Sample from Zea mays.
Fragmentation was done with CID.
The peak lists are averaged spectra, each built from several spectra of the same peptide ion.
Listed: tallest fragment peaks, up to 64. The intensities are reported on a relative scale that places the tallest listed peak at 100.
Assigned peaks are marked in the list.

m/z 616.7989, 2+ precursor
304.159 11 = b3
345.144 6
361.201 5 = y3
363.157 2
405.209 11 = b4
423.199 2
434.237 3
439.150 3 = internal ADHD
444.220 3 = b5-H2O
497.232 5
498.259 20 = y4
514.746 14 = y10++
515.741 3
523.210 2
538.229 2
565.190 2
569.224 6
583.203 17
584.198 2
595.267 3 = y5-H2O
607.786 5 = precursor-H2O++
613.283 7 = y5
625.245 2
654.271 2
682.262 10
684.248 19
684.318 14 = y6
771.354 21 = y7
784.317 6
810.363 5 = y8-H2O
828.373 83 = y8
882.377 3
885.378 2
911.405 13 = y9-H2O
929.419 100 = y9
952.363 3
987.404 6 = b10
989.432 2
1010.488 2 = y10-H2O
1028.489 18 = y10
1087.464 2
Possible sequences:
- GFVTGSADHDVK, 99%
Explained intensity: 77% | Residues the ladder does not order: G1-F2, V11-K12